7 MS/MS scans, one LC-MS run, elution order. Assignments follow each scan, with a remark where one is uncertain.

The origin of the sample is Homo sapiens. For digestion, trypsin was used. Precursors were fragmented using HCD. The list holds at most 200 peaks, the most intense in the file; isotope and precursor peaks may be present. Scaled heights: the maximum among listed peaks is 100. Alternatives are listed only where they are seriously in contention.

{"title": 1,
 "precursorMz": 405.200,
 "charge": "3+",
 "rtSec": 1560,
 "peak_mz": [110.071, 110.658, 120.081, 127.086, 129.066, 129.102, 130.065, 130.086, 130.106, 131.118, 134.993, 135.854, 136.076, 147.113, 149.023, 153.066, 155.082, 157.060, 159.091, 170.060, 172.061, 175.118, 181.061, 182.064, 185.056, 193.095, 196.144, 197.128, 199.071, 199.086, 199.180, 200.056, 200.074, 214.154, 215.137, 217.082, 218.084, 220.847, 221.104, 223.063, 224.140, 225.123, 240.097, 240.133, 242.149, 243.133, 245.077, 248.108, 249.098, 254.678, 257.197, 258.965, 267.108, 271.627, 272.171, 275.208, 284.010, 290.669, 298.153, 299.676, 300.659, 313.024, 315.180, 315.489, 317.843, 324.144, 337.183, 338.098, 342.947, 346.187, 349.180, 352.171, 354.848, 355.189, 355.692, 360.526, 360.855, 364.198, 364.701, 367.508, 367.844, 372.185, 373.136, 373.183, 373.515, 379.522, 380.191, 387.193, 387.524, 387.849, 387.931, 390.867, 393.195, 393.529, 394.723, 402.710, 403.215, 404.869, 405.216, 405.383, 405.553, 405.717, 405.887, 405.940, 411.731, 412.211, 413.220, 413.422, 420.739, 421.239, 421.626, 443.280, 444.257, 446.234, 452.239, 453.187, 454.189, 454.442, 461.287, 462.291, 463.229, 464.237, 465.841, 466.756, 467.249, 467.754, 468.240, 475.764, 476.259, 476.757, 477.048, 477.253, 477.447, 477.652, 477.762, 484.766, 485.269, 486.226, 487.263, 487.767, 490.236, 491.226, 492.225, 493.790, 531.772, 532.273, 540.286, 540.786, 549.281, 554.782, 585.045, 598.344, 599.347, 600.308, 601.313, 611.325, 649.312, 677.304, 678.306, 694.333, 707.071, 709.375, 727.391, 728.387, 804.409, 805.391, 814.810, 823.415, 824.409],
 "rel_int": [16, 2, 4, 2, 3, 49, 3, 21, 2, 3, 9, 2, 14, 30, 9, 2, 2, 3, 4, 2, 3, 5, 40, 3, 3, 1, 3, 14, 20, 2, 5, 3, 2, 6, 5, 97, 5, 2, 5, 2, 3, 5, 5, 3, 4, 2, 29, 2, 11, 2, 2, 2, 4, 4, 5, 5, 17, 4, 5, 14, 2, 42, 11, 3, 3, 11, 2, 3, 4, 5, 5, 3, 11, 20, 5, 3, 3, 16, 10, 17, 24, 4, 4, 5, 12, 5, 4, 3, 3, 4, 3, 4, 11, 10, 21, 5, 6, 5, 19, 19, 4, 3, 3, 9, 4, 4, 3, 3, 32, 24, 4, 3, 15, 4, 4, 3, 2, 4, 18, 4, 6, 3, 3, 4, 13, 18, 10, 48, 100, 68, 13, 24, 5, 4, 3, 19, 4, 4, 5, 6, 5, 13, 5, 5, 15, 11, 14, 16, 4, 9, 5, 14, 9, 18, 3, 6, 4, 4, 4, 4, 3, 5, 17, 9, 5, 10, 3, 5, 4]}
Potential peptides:
#1 DEQIEHWKK via the M+1 peak (50%)
#2 DEQ(+0.98)IEHWKK (40%)
Peak labels for the first candidate: 110.071 H immonium; 129.102 y1-H2O; 130.086 y1-NH3; 130.106 y1-H2O isotope; 147.113 y1; 159.091 W immonium; 214.154 int QI-CO; 215.137 int IE-CO; 217.082 a2; 218.084 a2 isotope; 225.123 int IE-H2O; 242.149 int QI; 243.133 int IE; 245.077 b2; 249.098 int EH-H2O; 257.197 y2-H2O; 267.108 int EH; 275.208 y2; 299.676 y4++; 315.180 int WK; 324.144 int HW; 355.189 y5-H2O++; 355.692 y5-H2O++ isotope; 364.198 y5++; 364.701 y5++ isotope; 373.136 b3; 380.191 int IEH; 404.869 precursor+++; 411.731 y6-H2O++; 420.739 y6++; 421.239 y6++ isotope; 444.257 y3-NH3; 452.239 int HWK; 453.187 int EHW; 461.287 y3; 462.291 y3 isotope; 475.764 y7-H2O++; 476.259 y7-NH3++; 476.757 y7-NH3++ isotope; 484.766 y7++; 485.269 y7++ isotope; 540.286 y8-H2O++; 540.786 y8-H2O++ isotope; 598.344 y4; 599.347 y4 isotope; 709.375 y5-H2O; 727.391 y5

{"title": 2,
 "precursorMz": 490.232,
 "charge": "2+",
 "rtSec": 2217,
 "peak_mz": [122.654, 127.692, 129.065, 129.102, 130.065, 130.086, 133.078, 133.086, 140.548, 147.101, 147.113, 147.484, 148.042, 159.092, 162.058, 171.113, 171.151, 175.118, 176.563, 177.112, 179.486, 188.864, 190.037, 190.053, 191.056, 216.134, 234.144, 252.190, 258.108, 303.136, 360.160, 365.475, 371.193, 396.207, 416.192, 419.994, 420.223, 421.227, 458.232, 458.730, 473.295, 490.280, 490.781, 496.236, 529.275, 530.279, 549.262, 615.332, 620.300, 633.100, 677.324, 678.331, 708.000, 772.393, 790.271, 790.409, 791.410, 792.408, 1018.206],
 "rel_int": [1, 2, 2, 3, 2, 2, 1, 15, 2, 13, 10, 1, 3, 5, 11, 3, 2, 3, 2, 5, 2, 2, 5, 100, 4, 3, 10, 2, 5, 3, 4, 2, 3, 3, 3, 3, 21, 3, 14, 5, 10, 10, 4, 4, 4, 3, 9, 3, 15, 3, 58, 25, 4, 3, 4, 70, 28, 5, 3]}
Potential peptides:
#1 (+42.01)-M(+15.99)LGAEWSK (99%)
Peak labels: 129.065 int GA; 129.102 y1-H2O; 130.086 y1-NH3; 147.113 y1; 159.092 W immonium; 162.058 a1; 171.113 int LG; 190.053 b1; 191.056 b1 isotope; 216.134 y2-H2O; 234.144 y2; 258.108 int GAE; 303.136 b2; 360.160 b3; 371.193 int LGAE; 420.223 y3; 421.227 y3 isotope; 458.232 precursor-CH4SO++; 458.730 precursor-CH4SO++ isotope; 496.236 b5-CH4SO; 549.262 y4; 620.300 y5; 677.324 y6; 678.331 y6 isotope; 772.393 y7-H2O; 790.409 y7; 791.410 y7 isotope; 792.408 y7 2nd isotope

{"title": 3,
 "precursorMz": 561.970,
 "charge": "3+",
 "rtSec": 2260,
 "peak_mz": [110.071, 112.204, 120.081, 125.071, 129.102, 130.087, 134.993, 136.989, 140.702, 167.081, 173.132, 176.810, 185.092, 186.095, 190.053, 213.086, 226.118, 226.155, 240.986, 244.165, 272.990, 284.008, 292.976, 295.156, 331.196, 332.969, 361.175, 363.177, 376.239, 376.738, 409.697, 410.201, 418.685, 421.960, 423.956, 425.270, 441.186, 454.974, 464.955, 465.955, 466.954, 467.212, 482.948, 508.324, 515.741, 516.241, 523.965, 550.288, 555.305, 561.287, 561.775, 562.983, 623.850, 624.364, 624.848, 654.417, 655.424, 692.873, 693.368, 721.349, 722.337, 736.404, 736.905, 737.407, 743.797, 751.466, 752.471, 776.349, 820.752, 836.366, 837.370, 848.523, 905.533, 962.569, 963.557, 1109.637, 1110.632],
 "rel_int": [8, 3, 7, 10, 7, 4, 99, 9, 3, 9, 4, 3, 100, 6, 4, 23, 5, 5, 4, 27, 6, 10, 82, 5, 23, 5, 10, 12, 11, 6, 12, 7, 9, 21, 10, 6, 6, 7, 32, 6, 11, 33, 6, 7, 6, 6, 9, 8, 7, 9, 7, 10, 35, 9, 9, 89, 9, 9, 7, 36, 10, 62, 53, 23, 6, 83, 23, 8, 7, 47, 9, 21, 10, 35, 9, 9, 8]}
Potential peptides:
#1 DPPQHFGGPPPLISPK (90%)
Peak labels: 110.071 H immonium; 120.081 F immonium; 129.102 y1-H2O; 130.087 y1-NH3; 185.092 a2; 186.095 a2 isotope; 213.086 b2; 226.118 int PQ; 226.155 y2-H2O; 244.165 y2; 331.196 y3; 363.177 int PQH; 376.239 y7++; 376.738 y7++ isotope; 418.685 b8++; 467.212 b9++; 515.741 b10++; 516.241 b10++ isotope; 623.850 y12++; 654.417 y6; 655.424 y6 isotope; 736.404 y14++; 736.905 y14++ isotope; 737.407 y14++ 2nd isotope; 751.466 y7; 752.471 y7 isotope; 836.366 b8; 837.370 b8 isotope; 848.523 y8; 905.533 y9; 962.569 y10; 1109.637 y11; 1110.632 y11 isotope

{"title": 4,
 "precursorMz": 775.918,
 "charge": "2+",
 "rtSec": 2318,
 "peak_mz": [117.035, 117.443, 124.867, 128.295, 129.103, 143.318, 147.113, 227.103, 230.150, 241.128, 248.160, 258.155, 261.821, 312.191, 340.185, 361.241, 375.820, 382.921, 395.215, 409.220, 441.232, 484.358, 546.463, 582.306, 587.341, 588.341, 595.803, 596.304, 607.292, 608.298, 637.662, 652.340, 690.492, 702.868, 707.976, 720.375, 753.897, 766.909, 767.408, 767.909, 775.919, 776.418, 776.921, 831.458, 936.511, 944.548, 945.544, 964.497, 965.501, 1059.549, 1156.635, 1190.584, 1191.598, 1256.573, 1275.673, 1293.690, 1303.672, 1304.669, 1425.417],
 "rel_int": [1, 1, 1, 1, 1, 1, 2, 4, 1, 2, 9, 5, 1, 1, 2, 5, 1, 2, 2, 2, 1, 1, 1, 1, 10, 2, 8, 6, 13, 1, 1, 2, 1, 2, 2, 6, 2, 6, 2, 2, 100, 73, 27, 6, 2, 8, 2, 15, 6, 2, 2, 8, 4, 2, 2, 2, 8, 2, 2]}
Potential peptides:
#1 TRHPDLPFPEITK (99%)
Peak labels: 129.103 y1-H2O; 147.113 y1; 227.103 int PE; 230.150 y2-H2O; 241.128 b2-NH3; 248.160 y2; 258.155 b2; 340.185 int PEI; 361.241 y3; 395.215 b3; 409.220 b7++; 441.232 int PEIT; 587.341 y5; 588.341 y5 isotope; 595.803 b10++; 596.304 b10++ isotope; 607.292 b5; 608.298 b5 isotope; 652.340 b11++; 702.868 b12++; 720.375 b6; 766.909 precursor-H2O++; 767.408 precursor-H2O++ isotope; 767.909 precursor-H2O++ 2nd isotope; 775.919 precursor++; 776.418 precursor++ isotope; 776.921 precursor++ 2nd isotope; 831.458 y7; 944.548 y8; 945.544 y8 isotope; 964.497 b8; 965.501 b8 isotope; 1059.549 y9; 1156.635 y10; 1190.584 b10; 1191.598 b10 isotope; 1275.673 y11-H2O; 1293.690 y11; 1303.672 b11; 1304.669 b11 isotope

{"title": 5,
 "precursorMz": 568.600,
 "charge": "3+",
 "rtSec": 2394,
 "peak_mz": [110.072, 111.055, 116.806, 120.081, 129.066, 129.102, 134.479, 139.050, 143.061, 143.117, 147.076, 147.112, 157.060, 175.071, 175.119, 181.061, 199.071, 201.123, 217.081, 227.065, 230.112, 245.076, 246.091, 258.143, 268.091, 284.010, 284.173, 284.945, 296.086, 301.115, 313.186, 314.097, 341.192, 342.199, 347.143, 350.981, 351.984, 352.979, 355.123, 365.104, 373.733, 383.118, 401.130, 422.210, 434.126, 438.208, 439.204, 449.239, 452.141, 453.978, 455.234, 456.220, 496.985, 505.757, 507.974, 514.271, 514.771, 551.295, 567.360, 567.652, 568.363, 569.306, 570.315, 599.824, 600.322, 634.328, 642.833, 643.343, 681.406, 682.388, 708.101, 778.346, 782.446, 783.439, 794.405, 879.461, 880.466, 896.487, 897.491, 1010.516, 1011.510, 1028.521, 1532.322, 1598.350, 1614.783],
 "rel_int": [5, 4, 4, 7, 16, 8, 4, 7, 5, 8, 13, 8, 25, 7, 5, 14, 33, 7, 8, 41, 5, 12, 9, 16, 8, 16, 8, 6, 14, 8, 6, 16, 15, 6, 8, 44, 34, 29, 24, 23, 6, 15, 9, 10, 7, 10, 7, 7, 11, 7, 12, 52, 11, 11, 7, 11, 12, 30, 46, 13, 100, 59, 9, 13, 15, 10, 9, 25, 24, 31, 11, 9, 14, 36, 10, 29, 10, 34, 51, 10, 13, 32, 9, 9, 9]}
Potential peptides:
#1 EDSSSGLMNTLLN(+0.98)GHK (85%)
#2 EDSSSGLMN(+0.98)TLLNGHK (10%)
Peak labels for the first candidate: 110.072 H immonium; 129.102 y1-H2O; 147.076 int SS-CO; 147.112 y1; 157.060 int SS-H2O; 175.071 int SS; 217.081 a2; 227.065 b2-H2O; 245.076 b2; 246.091 int MN; 258.143 int SGL; 284.173 y2; 314.097 b3-H2O; 341.192 y3; 401.130 b4-H2O; 438.208 y4-H2O; 449.239 y8++; 456.220 y4; 505.757 y9-H2O++; 514.771 y9++; 599.824 y11++; 600.322 y11++ isotope; 634.328 y12-H2O++; 643.343 y12++; 682.388 y6; 783.439 y7; 879.461 y8-H2O; 880.466 y8-H2O isotope; 897.491 y8; 1010.516 y9-H2O; 1011.510 y9-NH3; 1028.521 y9

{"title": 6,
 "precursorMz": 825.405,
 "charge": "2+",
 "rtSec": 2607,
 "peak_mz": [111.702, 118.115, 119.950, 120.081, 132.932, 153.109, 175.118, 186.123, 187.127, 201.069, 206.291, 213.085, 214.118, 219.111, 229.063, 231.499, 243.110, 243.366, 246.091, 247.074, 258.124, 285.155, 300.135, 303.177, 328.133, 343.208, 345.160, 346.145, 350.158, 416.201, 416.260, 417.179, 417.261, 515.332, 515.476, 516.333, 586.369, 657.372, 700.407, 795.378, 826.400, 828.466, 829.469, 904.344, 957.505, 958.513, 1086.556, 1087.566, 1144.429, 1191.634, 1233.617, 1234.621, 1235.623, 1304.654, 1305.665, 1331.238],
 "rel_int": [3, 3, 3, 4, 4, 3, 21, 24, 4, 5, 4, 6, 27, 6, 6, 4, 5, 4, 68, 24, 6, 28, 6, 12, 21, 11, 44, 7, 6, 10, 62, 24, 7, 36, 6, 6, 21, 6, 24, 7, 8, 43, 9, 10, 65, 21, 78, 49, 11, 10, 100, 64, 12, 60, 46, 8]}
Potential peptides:
#1 MNVAFEEQNAVLQR via the M+1 peak (60%)
#2 MN(+0.98)VAFEEQNAVLQR (30%)
Peak labels for the first candidate: 120.081 F immonium; 175.118 y1; 186.123 int NV-CO; 187.127 int NV-CO isotope; 214.118 int NV; 219.111 int AF; 229.063 b2-NH3; 243.110 int QN; 246.091 b2; 285.155 int NVA; 303.177 y2; 328.133 b3-NH3; 345.160 b3; 416.201 b4; 416.260 y3; 417.261 y3 isotope; 515.332 y4; 516.333 y4 isotope; 586.369 y5; 700.407 y6; 828.466 y7; 829.469 y7 isotope; 957.505 y8; 958.513 y8 isotope; 1086.556 y9; 1087.566 y9 isotope; 1233.617 y10; 1234.621 y10 isotope; 1235.623 y10 2nd isotope; 1304.654 y11; 1305.665 y11 isotope

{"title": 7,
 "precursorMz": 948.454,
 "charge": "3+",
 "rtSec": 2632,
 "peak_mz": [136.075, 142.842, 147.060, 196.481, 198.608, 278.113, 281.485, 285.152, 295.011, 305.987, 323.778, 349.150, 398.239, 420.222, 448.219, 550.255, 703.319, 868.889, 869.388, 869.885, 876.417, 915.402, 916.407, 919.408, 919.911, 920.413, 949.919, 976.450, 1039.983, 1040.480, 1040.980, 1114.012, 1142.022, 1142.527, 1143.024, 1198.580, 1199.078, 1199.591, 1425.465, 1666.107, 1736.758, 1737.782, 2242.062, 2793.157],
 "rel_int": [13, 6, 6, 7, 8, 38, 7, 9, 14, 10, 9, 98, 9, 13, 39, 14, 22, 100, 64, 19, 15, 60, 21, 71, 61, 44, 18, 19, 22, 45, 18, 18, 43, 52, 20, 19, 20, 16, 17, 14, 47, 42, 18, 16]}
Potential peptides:
#1 YNAVLGFGALTPTSPQSSHPDSPENEK (90%)
Peak labels: 136.075 Y immonium; 278.113 b2; 349.150 b3; 398.239 int NAVL; 420.222 a4; 448.219 b4; 703.319 y6; 868.889 y16++; 869.388 y16++ isotope; 869.885 y16++ 2nd isotope; 876.417 b9-NH3; 915.402 y8; 916.407 y8 isotope; 919.408 y17++; 919.911 y17++ isotope; 920.413 y17++ 2nd isotope; 1039.983 y20++; 1040.480 y20++ isotope; 1040.980 y20++ 2nd isotope; 1142.022 y22++; 1142.527 y22++ isotope; 1143.024 y22++ 2nd isotope; 1198.580 y23++; 1199.078 y23++ isotope; 1736.758 y16